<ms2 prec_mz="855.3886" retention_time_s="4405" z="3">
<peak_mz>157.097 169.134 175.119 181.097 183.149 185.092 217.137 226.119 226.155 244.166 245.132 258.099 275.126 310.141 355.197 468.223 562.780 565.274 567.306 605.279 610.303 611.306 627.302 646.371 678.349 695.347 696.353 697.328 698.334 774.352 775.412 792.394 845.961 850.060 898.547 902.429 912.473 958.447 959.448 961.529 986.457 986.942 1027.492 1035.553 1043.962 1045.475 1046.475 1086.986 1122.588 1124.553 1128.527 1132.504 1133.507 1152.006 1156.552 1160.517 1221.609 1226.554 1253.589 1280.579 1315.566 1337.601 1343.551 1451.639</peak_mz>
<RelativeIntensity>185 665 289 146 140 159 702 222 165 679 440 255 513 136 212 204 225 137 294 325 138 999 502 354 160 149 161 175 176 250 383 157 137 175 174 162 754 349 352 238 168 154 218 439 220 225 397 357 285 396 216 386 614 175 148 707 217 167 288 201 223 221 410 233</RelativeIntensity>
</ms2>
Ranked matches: none found
Precursor neutral mass: 2563.144 Da

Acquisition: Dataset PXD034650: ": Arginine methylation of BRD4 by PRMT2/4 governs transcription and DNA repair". Organism(s): Homo sapiens. The study asks how PRMT2/4-mediated arginine methylation regulates BRD4 in transcription and DNA repair. Myc-BRD4 expressed in HEK293T cells was immunoprecipitated, gel-separated and digested to map arginine methylation sites by LC-MS/MS. Sample conditions: strain: HEK293T; material: Myc-BRD4 immunoprecipitate gel band; genotype: overexpression of Myc-BRD4. The proteins underwent trypsin digestion. These are HCD spectra acquired on Orbitrap Fusion Lumos.